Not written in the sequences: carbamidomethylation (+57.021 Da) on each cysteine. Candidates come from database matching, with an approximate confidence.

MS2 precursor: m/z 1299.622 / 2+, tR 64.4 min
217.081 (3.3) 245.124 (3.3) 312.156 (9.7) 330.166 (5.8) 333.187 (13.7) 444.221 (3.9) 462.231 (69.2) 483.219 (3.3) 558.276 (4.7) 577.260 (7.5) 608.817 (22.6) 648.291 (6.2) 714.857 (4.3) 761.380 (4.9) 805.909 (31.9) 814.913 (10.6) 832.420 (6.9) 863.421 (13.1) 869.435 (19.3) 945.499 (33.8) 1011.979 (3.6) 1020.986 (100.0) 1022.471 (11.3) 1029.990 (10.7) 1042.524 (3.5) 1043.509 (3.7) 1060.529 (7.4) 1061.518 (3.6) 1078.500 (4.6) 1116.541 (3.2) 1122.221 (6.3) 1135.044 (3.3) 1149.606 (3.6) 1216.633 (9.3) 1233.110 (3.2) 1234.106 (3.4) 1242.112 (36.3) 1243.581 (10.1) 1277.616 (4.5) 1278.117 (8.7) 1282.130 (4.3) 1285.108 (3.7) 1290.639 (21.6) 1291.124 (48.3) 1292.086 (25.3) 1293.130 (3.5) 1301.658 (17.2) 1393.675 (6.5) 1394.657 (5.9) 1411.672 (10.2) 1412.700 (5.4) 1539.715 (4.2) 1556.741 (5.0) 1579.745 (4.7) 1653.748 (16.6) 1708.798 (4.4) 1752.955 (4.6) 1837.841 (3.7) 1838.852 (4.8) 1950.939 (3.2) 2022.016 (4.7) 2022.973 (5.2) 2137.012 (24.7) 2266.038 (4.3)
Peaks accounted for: b2 = 217.081, y2-NH3 = 245.124, b3-H2O = 312.156, b3 = 330.166, y3 = 333.187, y4-H2O = 444.221, y4 = 462.231, b5 = 558.276, y5 = 577.260, y11^2 = 608.817, y6 = 648.291, y13^2 = 714.857, y7 = 761.380, y15-H2O^2 = 805.909, y15^2 = 814.913, y8 = 832.420, y16^2 = 863.421, y9 = 945.499, y18-H2O^2 = 1011.979, y18^2 = 1020.986, y10-H2O = 1042.524, y10-NH3 = 1043.509, y10 = 1060.529, y19^2 = 1078.500, y20^2 = 1135.044, y11 = 1216.633, y22-H2O^2 = 1233.110, y22^2 = 1242.112, precursor-NH3^2 = 1291.124, y13-NH3 = 1411.672, b14 = 1653.748, y16-NH3 = 1708.798, b16 = 1837.841, b16 13C = 1838.852, b17 = 1950.939, y18-H2O = 2022.973, b19 = 2137.012, b20 = 2266.038
Putative peptide: DTILDWED[-18.0106]SLPDRDLALADEASR (0.50); or DTILDWEDS[-18.0106]LPDRDLALADEASR (0.30); or DTILDWEDSLPD[-18.0106]RDLALADEASR (0.10)
The peaks do not settle the modification site.
Protein: NAD-dependent protein deacylase sirtuin-6 (SIRT6, Q8N6T7); Residues: 183-205; Protein's organism: Homo sapiens; Observed mass: 2597.229 Da

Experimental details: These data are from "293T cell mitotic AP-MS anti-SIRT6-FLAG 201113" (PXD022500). The sample analysed here came from Homo sapiens. Experimental condition: strain: HEK293T; material: cells; treatment: paclitaxel (mitotic arrest); time: mitosis; medium: DMEM with 10% fetal bovine serum; extract: anti-FLAG immunoprecipitation, in-gel digest. The proteins had been digested by trypsin. Spectra were recorded on Q Exactive HF using HCD fragmentation.